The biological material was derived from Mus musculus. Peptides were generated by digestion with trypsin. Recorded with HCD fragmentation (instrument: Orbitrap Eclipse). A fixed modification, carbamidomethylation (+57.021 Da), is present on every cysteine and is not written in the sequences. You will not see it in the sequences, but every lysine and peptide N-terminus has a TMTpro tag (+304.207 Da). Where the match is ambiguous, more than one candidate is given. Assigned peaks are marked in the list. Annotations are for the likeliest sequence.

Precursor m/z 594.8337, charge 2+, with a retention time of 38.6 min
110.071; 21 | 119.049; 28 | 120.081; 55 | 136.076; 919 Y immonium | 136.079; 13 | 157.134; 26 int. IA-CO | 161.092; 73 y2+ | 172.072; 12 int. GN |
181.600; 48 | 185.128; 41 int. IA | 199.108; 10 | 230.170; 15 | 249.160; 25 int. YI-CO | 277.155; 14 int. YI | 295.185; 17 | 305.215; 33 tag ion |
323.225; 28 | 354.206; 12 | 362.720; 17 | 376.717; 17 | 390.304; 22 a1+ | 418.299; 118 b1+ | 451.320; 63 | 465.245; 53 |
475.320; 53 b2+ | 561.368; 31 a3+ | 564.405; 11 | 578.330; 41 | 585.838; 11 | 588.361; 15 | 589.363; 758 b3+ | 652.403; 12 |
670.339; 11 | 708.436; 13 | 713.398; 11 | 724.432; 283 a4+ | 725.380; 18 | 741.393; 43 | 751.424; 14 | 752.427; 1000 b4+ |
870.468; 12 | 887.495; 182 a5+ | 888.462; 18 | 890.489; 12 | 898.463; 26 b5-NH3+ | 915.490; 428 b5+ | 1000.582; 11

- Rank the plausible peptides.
  LGNYYIAA (prob. 0.99)

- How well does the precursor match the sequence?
  Taking 594.8328 as the calculated m/z, the error equals +1.5 ppm.

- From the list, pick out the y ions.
  y2.

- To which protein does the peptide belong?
  Gamma-glutamyl hydrolase (Ggh, Q9Z0L8), residues 50 to 57.

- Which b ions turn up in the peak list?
  b1, b2, b3, b4 and b5.